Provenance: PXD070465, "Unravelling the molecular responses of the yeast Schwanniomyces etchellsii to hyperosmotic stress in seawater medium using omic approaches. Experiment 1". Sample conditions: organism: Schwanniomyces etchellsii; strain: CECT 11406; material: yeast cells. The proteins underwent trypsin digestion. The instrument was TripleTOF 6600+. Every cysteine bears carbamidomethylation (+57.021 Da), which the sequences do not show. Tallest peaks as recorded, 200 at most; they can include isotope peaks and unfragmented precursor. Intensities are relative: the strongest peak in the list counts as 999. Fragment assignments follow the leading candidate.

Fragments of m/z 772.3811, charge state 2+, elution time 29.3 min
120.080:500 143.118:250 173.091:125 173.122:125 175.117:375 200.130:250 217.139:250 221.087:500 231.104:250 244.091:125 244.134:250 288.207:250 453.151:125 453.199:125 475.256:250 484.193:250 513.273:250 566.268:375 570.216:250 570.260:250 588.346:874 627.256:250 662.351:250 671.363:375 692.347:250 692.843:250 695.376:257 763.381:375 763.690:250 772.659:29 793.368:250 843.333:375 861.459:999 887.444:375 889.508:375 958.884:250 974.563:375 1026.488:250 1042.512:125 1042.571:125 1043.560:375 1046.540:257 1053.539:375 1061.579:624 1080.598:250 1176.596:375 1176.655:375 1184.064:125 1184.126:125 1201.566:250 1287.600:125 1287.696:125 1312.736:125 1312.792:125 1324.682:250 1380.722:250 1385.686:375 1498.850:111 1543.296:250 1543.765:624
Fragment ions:
175.117,y1
288.207,y2
588.346,y5
861.459,y7
974.563,y8
1061.579,y9
1176.596,y10
662.351,y11 2+
1380.722,y12
570.216,b5
843.333,b7
1043.560,y9-H2O
763.381,prec-H2O 2+
1543.765,prec
120.080,imm(F)
Ranked matches:
* YGFDSLCITQAIR (99%)
Theoretical neutral mass: 1542.7501 Da
Mass error: -1.6 ppm
Bond coverage: 10 of 12
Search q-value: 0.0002
Observed mass: 1542.748 Da
Order not shown by the fragments: T9-A11